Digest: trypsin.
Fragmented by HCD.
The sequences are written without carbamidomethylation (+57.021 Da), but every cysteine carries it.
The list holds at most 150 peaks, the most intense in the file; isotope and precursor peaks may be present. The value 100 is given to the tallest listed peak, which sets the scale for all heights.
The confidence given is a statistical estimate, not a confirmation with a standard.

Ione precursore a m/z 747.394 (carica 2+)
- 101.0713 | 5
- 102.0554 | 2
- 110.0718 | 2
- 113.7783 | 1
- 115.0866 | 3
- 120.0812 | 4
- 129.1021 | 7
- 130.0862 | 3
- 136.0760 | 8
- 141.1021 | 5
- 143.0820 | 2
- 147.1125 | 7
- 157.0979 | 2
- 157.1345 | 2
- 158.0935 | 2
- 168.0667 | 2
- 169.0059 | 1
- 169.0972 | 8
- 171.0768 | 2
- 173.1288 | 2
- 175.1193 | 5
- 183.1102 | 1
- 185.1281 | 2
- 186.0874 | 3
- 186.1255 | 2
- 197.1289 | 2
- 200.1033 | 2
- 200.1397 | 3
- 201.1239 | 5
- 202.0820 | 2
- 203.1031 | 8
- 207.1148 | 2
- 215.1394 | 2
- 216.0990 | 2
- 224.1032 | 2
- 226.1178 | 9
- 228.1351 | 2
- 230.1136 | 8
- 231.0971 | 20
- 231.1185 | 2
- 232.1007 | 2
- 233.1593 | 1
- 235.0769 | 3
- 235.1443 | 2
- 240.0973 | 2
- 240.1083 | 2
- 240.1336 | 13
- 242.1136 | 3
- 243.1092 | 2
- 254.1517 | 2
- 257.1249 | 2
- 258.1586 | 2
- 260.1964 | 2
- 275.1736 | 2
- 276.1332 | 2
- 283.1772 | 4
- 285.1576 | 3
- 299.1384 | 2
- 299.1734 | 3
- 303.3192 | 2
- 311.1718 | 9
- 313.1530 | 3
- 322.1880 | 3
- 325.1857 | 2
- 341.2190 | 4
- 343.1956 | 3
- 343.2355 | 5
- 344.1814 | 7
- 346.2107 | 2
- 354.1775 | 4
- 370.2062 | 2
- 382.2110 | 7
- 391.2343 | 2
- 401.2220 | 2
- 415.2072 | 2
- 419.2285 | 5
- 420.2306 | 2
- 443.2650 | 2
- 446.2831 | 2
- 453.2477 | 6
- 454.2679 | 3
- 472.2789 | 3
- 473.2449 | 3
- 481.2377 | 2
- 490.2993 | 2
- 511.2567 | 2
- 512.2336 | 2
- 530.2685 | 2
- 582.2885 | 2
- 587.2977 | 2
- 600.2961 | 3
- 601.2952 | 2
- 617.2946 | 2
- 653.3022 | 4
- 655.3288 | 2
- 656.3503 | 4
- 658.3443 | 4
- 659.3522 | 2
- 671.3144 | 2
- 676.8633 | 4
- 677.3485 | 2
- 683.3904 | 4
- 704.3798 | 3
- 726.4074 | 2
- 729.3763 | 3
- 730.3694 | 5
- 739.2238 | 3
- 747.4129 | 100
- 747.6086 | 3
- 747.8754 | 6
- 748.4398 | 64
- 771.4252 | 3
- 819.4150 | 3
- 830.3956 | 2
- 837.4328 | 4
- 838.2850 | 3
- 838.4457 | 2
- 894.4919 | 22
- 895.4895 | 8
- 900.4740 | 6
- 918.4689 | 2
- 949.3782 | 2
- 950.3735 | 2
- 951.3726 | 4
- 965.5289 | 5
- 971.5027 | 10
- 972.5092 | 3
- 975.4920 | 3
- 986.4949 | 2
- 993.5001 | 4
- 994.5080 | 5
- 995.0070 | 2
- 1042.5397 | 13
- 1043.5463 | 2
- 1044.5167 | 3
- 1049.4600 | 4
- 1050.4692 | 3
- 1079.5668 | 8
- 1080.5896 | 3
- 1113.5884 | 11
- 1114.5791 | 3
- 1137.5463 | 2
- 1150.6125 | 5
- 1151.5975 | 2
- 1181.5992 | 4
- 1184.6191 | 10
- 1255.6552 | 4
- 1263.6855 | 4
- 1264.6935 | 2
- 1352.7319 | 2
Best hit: TELANAPAYTTTLK, probability 99%
Modified residues: none | Elemental formula: C66H108N16O23 | Monoisotopic mass: 1492.7773 Da | Intensity explained: 23% | Bond coverage: 8 of 13 | Residues the ladder does not order: T1-E2, P7-A8, Y9-T12
Marked peaks:
894.4919 → y8
231.0971 → b2
240.1336 → APA internal
203.1031 → a2
895.4895 → y8 M+1
1079.5668 → y10
136.0760 → imm Y
129.1021 → y1-H2O
147.1125 → y1
344.1814 → b3
343.2355 → y3-H2O
1150.6125 → y11
965.5289 → y9
1263.6855 → y12
354.1775 → ANAP internal
299.1734 → LAN internal
600.2961 → b6
130.0862 → y1-NH3
582.2885 → b6-H2O
512.2336 → b5-NH3
260.1964 → y2
232.1007 → b2 M+1
370.2062 → LANA internal
102.0554 → imm E
1264.6935 → y12 M+1
726.4074 → y6
257.1249 → ANA internal
601.2952 → b6 M+1